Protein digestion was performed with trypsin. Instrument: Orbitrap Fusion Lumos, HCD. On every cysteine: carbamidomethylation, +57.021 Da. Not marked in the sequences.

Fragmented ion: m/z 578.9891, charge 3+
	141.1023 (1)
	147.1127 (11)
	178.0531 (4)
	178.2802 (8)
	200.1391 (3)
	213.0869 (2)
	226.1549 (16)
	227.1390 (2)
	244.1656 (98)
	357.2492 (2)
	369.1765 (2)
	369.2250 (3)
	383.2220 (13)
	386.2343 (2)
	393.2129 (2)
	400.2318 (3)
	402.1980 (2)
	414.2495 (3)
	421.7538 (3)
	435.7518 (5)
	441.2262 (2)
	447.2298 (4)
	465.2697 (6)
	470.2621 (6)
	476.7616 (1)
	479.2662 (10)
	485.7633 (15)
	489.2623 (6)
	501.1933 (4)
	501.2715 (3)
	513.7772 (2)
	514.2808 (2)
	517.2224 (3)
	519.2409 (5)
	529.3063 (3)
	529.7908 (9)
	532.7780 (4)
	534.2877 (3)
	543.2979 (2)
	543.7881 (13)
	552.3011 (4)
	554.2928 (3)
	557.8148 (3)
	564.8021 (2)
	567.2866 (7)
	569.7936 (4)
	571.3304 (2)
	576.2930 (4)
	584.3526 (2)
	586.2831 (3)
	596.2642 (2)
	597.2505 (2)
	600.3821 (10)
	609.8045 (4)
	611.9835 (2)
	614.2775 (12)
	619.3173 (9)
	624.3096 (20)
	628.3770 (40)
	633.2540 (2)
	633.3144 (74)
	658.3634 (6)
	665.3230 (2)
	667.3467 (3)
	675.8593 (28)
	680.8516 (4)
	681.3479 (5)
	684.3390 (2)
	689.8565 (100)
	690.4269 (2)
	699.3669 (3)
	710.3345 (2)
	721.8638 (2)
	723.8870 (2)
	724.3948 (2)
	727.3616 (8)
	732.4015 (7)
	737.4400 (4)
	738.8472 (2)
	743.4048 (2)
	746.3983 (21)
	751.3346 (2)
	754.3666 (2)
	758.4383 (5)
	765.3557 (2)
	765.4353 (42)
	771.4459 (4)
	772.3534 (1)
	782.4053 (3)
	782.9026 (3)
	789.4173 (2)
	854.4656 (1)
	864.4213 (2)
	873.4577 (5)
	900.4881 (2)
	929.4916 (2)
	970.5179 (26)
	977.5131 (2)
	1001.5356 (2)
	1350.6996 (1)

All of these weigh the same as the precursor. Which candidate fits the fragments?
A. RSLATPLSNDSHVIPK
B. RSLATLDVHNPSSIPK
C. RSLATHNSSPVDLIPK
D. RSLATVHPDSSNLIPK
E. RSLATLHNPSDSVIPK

Answer: D, RSLATVHPDSSNLIPK. The counts of b and y ions that match are 6 for A, 8 for B, 7 for C, 18 for D and 6 for E.

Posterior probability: 0.98
Fragment matches: 147.11 [y1]; 244.17 [y2]; 357.25 [y3]; 758.44 [y7]; 970.52 [y9]; 485.76 [y9^2]; 554.29 [y10^2]; 529.31 [b5]; 628.38 [b6]; 765.44 [b7]; 383.22 [b7^2]; 977.51 [b9]; 489.26 [b9^2]; 532.78 [b10^2]; 576.29 [b11^2]; 633.31 [b12^2]; 689.86 [b13^2]; 746.40 [b14^2]; 226.15 [y2-H2O]; 227.14 [y2-NH3]; 476.76 [y9-H2O^2]; 567.29 [b11-H2O^2]; 624.31 [b12-H2O^2]; 680.85 [b13-H2O^2]; 681.35 [b13-NH3^2]; 600.38 [a6]; 737.44 [a7]; 213.09 [internal PD]; 402.20 [internal SSNL]; 501.19 [internal PDSSN]; 614.28 [internal PDSSNL]